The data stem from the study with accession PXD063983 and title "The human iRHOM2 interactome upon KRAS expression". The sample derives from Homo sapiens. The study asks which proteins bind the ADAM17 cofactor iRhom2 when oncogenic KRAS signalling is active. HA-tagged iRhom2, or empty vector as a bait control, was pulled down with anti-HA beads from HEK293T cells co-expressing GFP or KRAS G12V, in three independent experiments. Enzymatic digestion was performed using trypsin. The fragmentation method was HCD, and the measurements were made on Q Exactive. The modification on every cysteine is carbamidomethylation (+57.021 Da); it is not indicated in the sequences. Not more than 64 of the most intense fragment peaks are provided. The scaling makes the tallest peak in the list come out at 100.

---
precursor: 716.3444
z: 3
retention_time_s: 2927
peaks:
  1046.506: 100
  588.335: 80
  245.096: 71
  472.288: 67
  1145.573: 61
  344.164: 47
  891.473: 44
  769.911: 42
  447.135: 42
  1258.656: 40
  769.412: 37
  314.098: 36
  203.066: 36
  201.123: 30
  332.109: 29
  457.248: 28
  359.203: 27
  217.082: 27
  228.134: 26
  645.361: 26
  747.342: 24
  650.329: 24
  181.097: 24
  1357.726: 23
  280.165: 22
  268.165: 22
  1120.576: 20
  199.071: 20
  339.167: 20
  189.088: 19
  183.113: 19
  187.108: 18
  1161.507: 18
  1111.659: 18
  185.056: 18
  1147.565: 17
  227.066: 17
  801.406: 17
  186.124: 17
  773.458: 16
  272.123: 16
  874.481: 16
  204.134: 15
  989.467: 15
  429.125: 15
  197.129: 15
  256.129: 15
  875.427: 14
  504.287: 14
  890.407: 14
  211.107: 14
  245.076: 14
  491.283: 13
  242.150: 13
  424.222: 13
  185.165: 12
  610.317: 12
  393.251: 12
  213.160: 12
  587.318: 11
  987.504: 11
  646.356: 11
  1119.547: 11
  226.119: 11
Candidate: DSEDVPM[Oxidation]VLVGNKCDLPSR
Match probability: 99%
Modified residues: oxidation on M7 | Elemental formula: C88H147N25O33S2 | Intensity explained: 45% | Cleavages seen: 12 of 18 | Stretches of unproven order: D1-S2, P6-M7, G11-K13, P17-R19
Fragment matches:
* 1046.506 = y9
* 472.288 = y4
* 1145.573 = y10
* 344.164 = VPM[Oxidation] internal
* 769.911 = y14-CH4SO²⁺+i
* 447.135 = b4
* 1258.656 = y11
* 769.412 = y14-CH4SO²⁺
* 314.098 = b3-H2O
* 203.066 = b2
* 332.109 = b3
* 457.248 = PM[Oxidation]VL internal
* 359.203 = y3
* 228.134 = y4-NH3²⁺
* 747.342 = y6
* 1357.726 = y12
* 185.056 = b2-H2O
* 801.406 = y14²⁺
* 429.125 = b4-H2O
* 587.318 = y5